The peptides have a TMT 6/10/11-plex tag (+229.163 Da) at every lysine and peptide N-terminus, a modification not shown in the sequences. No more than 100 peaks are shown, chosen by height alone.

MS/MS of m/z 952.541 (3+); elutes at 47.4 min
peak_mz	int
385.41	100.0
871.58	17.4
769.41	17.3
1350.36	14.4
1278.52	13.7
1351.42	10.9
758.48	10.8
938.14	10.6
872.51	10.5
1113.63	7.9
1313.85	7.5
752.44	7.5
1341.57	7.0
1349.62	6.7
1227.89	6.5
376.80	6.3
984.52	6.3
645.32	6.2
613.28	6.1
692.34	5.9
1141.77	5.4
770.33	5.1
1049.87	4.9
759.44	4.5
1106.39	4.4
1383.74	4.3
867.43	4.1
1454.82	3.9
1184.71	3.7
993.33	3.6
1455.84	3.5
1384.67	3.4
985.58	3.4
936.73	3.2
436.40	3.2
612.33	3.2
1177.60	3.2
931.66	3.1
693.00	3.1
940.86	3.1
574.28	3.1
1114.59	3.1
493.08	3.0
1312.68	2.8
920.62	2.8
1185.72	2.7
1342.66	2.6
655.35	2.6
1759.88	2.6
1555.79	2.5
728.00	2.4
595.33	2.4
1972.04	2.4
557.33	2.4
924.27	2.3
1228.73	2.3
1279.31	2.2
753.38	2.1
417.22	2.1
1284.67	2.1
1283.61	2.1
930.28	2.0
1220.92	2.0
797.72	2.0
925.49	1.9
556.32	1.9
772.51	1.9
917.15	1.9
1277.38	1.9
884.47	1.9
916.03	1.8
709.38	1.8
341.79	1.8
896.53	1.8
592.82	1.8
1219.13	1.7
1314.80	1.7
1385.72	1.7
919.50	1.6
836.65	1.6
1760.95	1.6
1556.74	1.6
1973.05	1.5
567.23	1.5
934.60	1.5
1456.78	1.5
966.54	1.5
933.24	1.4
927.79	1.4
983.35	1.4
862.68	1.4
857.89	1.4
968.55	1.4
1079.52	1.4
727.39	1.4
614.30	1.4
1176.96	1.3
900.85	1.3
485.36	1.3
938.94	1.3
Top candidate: ATTAALLLEAQAATGFLVDPVRNQR
Conf.: confident, 99%
Other contenders: none in contention
Elemental formula: C123[13C]4H212N35[15N]O38
Theoretical neutral mass: 2854.5868 Da
Backbone bonds with an ion: 16 of 24
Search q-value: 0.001
Organism: Homo sapiens
Measured neutral mass: 2854.601 Da
Peak labels:
mz,ion
385.41,y6^2+
417.22,y3
574.28,b4
645.32,b5
655.35,y5-NH3
752.44,y6-NH3
753.38,y6-NH3 13C
758.48,b6
759.44,b6 13C
769.41,y6
770.33,y6 13C
867.43,y7-NH3
871.58,b7 or b16-H2O^2+
1113.63,b9
1114.59,b9 13C
1141.77,y21^2+
1177.60,y22^2+
1184.71,b10
1185.72,b10 13C
1227.89,y23^2+
1278.52,y24^2+
1283.61,y11-NH3
1312.68,b11
1383.74,b12
1454.82,b13
1455.84,b13 13C
1555.79,b14
1556.74,b14 13C
1759.88,b16
1760.95,b16 13C
1972.04,b18
1973.05,b18 13C

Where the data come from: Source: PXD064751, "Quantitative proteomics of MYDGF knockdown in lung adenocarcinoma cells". The analysed material came from Homo sapiens. Protein in TEABC, TCEP reduction, MMTS alkylation, trypsin digestion, TMT 6-plex labelling and pooling; SCX fractionation then nano reversed-phase C18 LC-MS/MS on an Orbitrap Fusion Lumos. Proteolysis: trypsin. The peptide ions were fragmented by CID; the mass spectrometer was Orbitrap Fusion Lumos. Fragments were measured at unit resolution, so match them within 0.5 m/z.